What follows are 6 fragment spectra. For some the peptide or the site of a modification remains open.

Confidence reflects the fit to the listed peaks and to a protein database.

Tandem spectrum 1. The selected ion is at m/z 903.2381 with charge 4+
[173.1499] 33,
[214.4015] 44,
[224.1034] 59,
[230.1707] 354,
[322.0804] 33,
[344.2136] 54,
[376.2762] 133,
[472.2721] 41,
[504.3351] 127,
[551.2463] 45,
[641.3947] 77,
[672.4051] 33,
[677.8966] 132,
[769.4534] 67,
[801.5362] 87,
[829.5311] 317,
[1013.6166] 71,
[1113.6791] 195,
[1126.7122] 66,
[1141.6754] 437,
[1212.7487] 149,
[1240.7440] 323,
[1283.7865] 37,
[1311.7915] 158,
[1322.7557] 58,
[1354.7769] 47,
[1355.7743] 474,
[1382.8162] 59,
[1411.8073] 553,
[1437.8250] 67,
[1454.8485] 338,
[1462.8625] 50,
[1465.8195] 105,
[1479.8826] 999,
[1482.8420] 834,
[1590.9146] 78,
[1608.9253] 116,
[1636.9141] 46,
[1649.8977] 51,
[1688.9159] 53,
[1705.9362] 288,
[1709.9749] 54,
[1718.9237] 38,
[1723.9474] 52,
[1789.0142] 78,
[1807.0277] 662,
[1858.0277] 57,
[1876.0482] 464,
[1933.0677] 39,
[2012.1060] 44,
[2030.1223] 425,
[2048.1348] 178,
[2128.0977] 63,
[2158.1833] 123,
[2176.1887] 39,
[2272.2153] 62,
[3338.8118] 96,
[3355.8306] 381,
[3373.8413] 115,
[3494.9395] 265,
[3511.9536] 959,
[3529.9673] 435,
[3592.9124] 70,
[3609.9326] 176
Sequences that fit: {"[TMT6plex]-NQK[TMT6plex]PSQVNGAPGS[Phospho]PTEPAGQK[TMT6plex]QHQK[TMT6plex]": 0.98}
Chemical formula: C141[13C]16H258N41[15N]4O49P
Backbone bonds with an ion: 20 of 24
Protein: Myb-binding protein 1A (MYBBP1A, Q9BQG0)
Stretches of unproven order: P4-S5, P11-G12, P17-A18, G19-Q20
Fragment matches:
| m/z | ion |
|---|---|
| 230.17 | whole tag |
| 322.08 | internal PGS[Phospho] |
| 344.21 | b1 |
| 376.28 | y1 |
| 472.27 | b2 |
| 504.34 | y2 |
| 641.39 | y3 |
| 677.90 | b8(2+) |
| 769.45 | y4 |
| 801.54 | a3 |
| 829.53 | b3 |
| 1013.62 | b5 |
| 1113.68 | a6 |
| 1126.71 | y5 |
| 1141.68 | b6 |
| 1212.75 | a7 |
| 1240.74 | b7 |
| 1311.79 | y7 |
| 1354.78 | b8 |
| 1411.81 | b9 |
| 1454.85 | a10 |
| 1462.86 | y9-NH3 |
| 1465.82 | b10-NH3 |
| 1479.88 | y9 |
| 1482.84 | b10 |
| 1590.91 | y10-H2O |
| 1608.93 | y10 |
| 1636.91 | b12 |
| 1705.94 | b13-H3PO4 |
| 1709.97 | y11 |
| 1789.01 | y12-H2O |
| 1807.03 | y12 |
| 1876.05 | y13-H3PO4 |
| 1933.07 | y14-H3PO4 |
| 2030.12 | y15-H3PO4 |
| 2128.10 | y15 |
| 2158.18 | y17-H3PO4 |
| 2272.22 | y18-H3PO4 |
| 3609.93 | prec |

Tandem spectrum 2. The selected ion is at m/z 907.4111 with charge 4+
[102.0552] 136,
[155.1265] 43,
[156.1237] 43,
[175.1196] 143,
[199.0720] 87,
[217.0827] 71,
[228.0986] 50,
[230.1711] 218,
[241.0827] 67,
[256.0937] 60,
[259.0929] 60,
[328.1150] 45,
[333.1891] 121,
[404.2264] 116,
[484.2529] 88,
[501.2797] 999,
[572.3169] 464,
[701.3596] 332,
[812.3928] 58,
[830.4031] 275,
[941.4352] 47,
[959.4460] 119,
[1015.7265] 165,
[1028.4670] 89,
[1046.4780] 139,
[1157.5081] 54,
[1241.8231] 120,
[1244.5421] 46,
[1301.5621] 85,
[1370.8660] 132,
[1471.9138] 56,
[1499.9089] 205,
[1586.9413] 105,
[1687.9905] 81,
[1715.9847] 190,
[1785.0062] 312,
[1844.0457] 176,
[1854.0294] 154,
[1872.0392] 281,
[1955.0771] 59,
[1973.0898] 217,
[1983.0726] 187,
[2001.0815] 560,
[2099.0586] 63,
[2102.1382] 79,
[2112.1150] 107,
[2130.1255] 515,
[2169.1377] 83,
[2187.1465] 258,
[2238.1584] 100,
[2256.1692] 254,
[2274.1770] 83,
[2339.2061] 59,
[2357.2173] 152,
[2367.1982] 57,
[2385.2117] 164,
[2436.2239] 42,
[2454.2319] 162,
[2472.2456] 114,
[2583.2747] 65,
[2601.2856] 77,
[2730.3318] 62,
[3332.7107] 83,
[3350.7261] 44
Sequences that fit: {"[TMT6plex]-AK[TMT6plex]K[TMT6plex]PEEESES[Phospho]SEEGS[Phospho]ESEEEAPAGTR": 0.45, "[TMT6plex]-AK[TMT6plex]K[TMT6plex]PEEESESS[Phospho]EEGS[Phospho]ESEEEAPAGTR": 0.25, "[TMT6plex]-AK[TMT6plex]K[TMT6plex]PEEESES[Phospho]SEEGSES[Phospho]EEEAPAGTR": 0.15, "[TMT6plex]-AK[TMT6plex]K[TMT6plex]PEEESESS[Phospho]EEGSES[Phospho]EEEAPAGTR": 0.10}
The fragments leave the site open.
Protein: Treacle protein (TCOF1, Q13428)
Fragment matches (top candidate):
| m/z | ion |
|---|---|
| 102.06 | imm(E) |
| 175.12 | y1 |
| 199.07 | internal ES-H2O |
| 217.08 | internal ES |
| 230.17 | whole tag |
| 241.08 | internal EE-H2O |
| 259.09 | internal EE |
| 333.19 | y3 |
| 404.23 | y4 |
| 484.25 | y5-NH3 |
| 501.28 | y5 |
| 572.32 | y6 |
| 701.36 | y7 |
| 812.39 | y8-H2O |
| 830.40 | y8 |
| 941.44 | y9-H2O |
| 959.45 | y9 |
| 1015.73 | b3 |
| 1028.47 | y10-H2O |
| 1046.48 | y10 |
| 1157.51 | y11-H2O |
| 1241.82 | b5 |
| 1244.54 | y12-H3PO4 |
| 1301.56 | y13-H3PO4 |
| 1370.87 | b6 |
| 1471.91 | a7 |
| 1499.91 | b7 |
| 1586.94 | b8 |
| 1687.99 | a9 |
| 1715.98 | b9 |
| 1785.01 | b10-H3PO4 |
| 1872.04 | b11-H3PO4 |
| 2001.08 | b12-H3PO4 |
| 2099.06 | b12 |
| 2130.13 | b13-H3PO4 |
| 2187.15 | b14-H3PO4 |

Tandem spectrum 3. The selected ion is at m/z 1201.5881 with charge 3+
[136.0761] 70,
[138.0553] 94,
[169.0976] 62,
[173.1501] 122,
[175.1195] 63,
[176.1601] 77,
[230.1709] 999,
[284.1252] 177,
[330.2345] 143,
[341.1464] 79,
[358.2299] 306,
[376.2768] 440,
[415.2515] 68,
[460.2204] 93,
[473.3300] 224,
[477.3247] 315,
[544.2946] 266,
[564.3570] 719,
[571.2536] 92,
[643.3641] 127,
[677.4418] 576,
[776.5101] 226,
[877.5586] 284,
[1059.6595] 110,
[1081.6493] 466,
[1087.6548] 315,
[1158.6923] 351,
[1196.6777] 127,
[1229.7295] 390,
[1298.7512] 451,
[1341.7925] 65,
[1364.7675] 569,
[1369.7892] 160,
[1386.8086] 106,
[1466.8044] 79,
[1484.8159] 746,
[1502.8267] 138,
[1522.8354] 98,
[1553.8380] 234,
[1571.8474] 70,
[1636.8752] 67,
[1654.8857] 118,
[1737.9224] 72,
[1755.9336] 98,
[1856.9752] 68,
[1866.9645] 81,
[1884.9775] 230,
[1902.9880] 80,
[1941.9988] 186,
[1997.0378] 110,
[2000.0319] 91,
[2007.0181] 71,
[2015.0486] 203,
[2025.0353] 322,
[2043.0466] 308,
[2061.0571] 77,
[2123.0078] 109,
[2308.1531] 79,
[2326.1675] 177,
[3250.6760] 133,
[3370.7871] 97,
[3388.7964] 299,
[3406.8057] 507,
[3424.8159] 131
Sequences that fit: {"[TMT6plex]-QGEVSK[TMT6plex]AASADS[Phospho]TTEGT[Phospho]PADGFTVLSTK[TMT6plex]": 0.25, "[TMT6plex]-QGEVSK[TMT6plex]AASADS[Phospho]T[Phospho]TEGTPADGFTVLSTK[TMT6plex]": 0.15, "[TMT6plex]-QGEVSK[TMT6plex]AASADST[Phospho]TEGT[Phospho]PADGFTVLSTK[TMT6plex]": 0.15, "[TMT6plex]-QGEVSK[TMT6plex]AASADSTT[Phospho]EGT[Phospho]PADGFTVLSTK[TMT6plex]": 0.10}
The fragments leave the site open.
Fragment matches (top candidate):
| m/z | ion |
|---|---|
| 169.10 | internal PA |
| 230.17 | whole tag |
| 284.13 | internal PAD |
| 330.23 | a1 |
| 341.15 | internal PADG |
| 358.23 | b1 |
| 376.28 | y1 |
| 415.25 | b2 |
| 477.32 | y2 |
| 544.29 | b3 |
| 564.36 | y3 |
| 643.36 | b4 |
| 677.44 | y4 |
| 776.51 | y5 |
| 877.56 | y6 |
| 1059.66 | a6 |
| 1081.65 | y8 |
| 1087.65 | b6 |
| 1158.69 | b7 |
| 1196.68 | y9 |
| 1229.73 | b8 |
| 1298.75 | b9-H2O |
| 1364.77 | y11 |
| 1369.79 | b10-H2O |
| 1484.82 | b11-H2O |
| 1502.83 | b11 |
| 1571.85 | b12-H3PO4 |
| 1902.99 | b15-H3PO4 |

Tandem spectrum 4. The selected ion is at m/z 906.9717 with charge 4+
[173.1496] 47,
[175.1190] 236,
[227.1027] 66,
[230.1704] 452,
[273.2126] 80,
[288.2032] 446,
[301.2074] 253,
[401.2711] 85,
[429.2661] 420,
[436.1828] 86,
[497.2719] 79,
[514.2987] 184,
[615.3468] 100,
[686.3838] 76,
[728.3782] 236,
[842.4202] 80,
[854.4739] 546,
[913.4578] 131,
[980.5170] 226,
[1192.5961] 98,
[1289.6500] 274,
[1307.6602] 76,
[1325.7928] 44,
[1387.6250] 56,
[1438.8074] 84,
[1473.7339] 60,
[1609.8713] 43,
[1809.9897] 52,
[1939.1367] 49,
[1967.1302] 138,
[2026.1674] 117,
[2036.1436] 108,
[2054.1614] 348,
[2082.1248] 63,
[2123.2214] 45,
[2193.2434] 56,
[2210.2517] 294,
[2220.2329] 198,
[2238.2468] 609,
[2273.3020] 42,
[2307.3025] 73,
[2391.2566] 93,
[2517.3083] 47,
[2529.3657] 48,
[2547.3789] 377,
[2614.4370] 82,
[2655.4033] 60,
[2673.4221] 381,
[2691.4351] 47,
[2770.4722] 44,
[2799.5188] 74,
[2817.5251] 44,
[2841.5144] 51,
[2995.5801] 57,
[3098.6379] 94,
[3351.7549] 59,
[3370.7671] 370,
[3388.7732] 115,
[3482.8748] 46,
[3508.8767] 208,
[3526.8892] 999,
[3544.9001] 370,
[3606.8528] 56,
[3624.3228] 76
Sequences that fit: {"[TMT6plex]-AQPSDNAPAK[TMT6plex]GNK[TMT6plex]SPSPPDGS[Phospho]PAATPEIR": 0.99}
Chemical formula: C144[13C]12H254N40[15N]3O53P
Backbone bonds with an ion: 17 of 28
Protein: Myc box-dependent-interacting protein 1 (BIN1, O00499)
Stretches of unproven order: P3-D5, P8-K10, G11-N12, P15-S16, P17-D19, G20-S21, P22-A23, P26-E27
Fragment matches:
| m/z | ion |
|---|---|
| 175.12 | y1 |
| 227.10 | internal PE |
| 230.17 | whole tag |
| 273.21 | a1 |
| 288.20 | y2 |
| 301.21 | b1 |
| 401.27 | a2 |
| 429.27 | b2 |
| 497.27 | y4-NH3 |
| 514.30 | y4 |
| 615.35 | y5 |
| 686.38 | y6 |
| 728.38 | b5 |
| 842.42 | b6 |
| 854.47 | y8 |
| 913.46 | b7 |
| 1192.60 | y12-H3PO4 |
| 1289.65 | y13-H3PO4 |
| 1387.63 | y13 |
| 1438.81 | b10 |
| 1473.73 | y15-H3PO4 |
| 1609.87 | b12 |
| 1939.14 | a13 |
| 1967.13 | b13 |
| 2026.17 | a14 |
| 2036.14 | b14-H2O |
| 2054.16 | b14 |
| 2210.25 | a16 |
| 2220.23 | b16-H2O |
| 2238.25 | b16 |
| 2529.37 | b19-H2O |
| 2547.38 | b19 |
| 2614.44 | y22-H3PO4 |
| 2673.42 | b21-H3PO4 |
| 2770.47 | b22-H3PO4 |
| 2799.52 | y24-H3PO4 |
| 2841.51 | b23-H3PO4 |
| 3098.64 | y27-H3PO4 |

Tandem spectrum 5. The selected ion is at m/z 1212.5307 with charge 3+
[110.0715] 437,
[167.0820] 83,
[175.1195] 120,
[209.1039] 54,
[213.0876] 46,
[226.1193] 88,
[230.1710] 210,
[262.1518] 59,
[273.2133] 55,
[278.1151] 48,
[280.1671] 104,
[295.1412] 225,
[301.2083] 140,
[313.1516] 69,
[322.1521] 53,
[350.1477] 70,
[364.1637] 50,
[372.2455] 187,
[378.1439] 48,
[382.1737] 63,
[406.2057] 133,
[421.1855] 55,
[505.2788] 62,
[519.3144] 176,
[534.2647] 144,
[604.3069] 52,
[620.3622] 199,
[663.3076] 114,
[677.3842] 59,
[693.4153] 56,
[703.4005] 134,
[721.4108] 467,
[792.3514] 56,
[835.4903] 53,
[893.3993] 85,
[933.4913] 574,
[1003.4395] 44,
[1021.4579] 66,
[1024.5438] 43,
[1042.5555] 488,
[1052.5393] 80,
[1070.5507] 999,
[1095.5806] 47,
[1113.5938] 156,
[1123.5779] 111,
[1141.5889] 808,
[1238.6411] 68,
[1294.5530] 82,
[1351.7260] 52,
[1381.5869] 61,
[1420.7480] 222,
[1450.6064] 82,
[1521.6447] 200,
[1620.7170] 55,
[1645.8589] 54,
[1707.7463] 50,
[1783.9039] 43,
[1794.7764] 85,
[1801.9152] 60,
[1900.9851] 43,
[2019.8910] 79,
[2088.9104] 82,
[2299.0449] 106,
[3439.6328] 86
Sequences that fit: {"[TMT6plex]-AAFTTPDHAPLS[Phospho]PQSSVAS[Phospho]SGSEQTEEQGSSR": 0.95, "[TMT6plex]-AAFTTPDHAPLS[Phospho]PQSSVASS[Phospho]GSEQTEEQGSSR": 0.05}
The fragments leave the site open.
Chemical formula: C141[13C]4H230N41[15N]O63P2
Backbone bonds with an ion: 20 of 31
Protein: Protein Smaug homolog 2 (SAMD4B, Q5PRF9)
Stretches of unproven order: P6-D7, S12-S19, G21-E23, G29-S30
Fragment matches (top candidate):
| m/z | ion |
|---|---|
| 110.07 | imm(H) |
| 175.12 | y1 |
| 209.10 | internal HA |
| 213.09 | internal PD |
| 226.12 | internal PQ |
| 230.17 | whole tag |
| 262.15 | y2 |
| 273.21 | a1 |
| 295.14 | internal PQS-H2O |
| 301.21 | b1 |
| 313.15 | internal PQS |
| 350.15 | internal PDH |
| 372.25 | b2 |
| 378.14 | internal PLS[Phospho] |
| 406.21 | y4 |
| 421.19 | internal PDHA |
| 519.31 | b3 |
| 534.26 | y5 |
| 620.36 | b4 |
| 663.31 | y6 |
| 693.42 | a5 |
| 703.40 | b5-H2O |
| 721.41 | b5 |
| 792.35 | y7 |
| 893.40 | y8 |
| 933.49 | b7 |
| 1003.44 | y9-H2O |
| 1021.46 | y9 |
| 1042.56 | a8 |
| 1052.54 | b8-H2O |
| 1070.55 | b8 |
| 1113.59 | a9 |
| 1123.58 | b9-H2O |
| 1141.59 | b9 |
| 1238.64 | b10 |
| 1294.55 | y12 |
| 1351.73 | b11 |
| 1381.59 | y13 |
| 1420.75 | b12-H3PO4 |
| 1450.61 | y14-H3PO4 |
| 1521.64 | y15-H3PO4 |
| 1620.72 | y16-H3PO4 |
| 1645.86 | b14-H3PO4 |
| 1707.75 | y17-H3PO4 |
| 1794.78 | y18-H3PO4 |
| 2019.89 | y20-H3PO4 |

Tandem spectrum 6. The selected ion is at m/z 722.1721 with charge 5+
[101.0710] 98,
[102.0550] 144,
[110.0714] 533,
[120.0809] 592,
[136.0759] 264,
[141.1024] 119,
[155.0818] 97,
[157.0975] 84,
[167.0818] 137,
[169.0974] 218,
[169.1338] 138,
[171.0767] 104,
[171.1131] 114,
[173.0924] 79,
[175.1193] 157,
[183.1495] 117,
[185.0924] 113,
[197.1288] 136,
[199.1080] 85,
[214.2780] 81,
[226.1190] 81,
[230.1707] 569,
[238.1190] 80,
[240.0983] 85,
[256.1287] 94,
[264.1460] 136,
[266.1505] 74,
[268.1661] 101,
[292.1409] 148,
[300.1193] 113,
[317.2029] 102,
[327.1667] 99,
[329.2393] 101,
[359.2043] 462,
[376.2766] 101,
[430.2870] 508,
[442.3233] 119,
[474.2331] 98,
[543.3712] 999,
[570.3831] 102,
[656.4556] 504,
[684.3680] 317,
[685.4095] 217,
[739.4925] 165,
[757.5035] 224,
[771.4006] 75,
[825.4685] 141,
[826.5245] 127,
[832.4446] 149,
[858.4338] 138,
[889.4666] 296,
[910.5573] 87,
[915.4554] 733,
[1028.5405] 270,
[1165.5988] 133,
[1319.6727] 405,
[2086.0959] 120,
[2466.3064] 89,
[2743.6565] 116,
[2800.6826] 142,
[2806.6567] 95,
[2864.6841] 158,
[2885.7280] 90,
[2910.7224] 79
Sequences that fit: {"[TMT6plex]-SLILTSTS[Phospho]PTLPRPHS[Phospho]PLPGHLGSSPLDSPR": 0.60, "[TMT6plex]-SLILTS[Phospho]TSPTLPRPHS[Phospho]PLPGHLGSSPLDSPR": 0.15, "[TMT6plex]-SLILTST[Phospho]SPTLPRPHS[Phospho]PLPGHLGSSPLDSPR": 0.05, "[TMT6plex]-SLILTSTSPT[Phospho]LPRPHS[Phospho]PLPGHLGSSPLDSPR": 0.05}
The fragments leave the site open.
Protein: Microtubule-associated serine/threonine-protein kinase 1 (MAST1, Q9Y2H9)
Fragment matches (top candidate):
| m/z | ion |
|---|---|
| 110.07 | imm(H) |
| 155.08 | internal PG |
| 157.10 | internal SP-CO |
| 167.08 | internal SP-H2O |
| 171.11 | internal LG |
| 175.12 | y1 |
| 185.09 | internal SP |
| 199.11 | internal PT |
| 230.17 | whole tag |
| 268.17 | internal LPG |
| 292.14 | internal PGH |
| 300.12 | internal DSP |
| 317.20 | b1 |
| 359.20 | y3 |
| 430.29 | b2 |
| 474.23 | y4 |
| 543.37 | b3 |
| 656.46 | b4 |
| 684.37 | y6 |
| 739.49 | b5-H2O |
| 757.50 | b5 |
| 771.40 | y7 |
| 826.52 | b6-H2O |
| 858.43 | y8 |
| 915.46 | y9 |
| 1028.54 | y10 |
| 1165.60 | y11 |
| 1319.67 | y13 |
| 2086.10 | y20-H3PO4 |

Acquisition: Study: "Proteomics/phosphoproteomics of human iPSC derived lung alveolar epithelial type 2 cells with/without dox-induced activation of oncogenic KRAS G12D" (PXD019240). The sample was sourced from Homo sapiens. The sample: strain: iPSC line with NKX2-1 GFP and SFTPC tdTomato reporters; material: iPSC-derived alveolar epithelial type 2 cells; genotype: doxycycline-inducible KRAS G12D in AAVS1; extract: phosphopeptide enrichment; tmt mix: doxycycline vs vehicle. The digesting enzyme was trypsin. Acquisition instrument: Q Exactive HF-X. Fragments with a clear isotope pattern were recalculated as singly charged ions.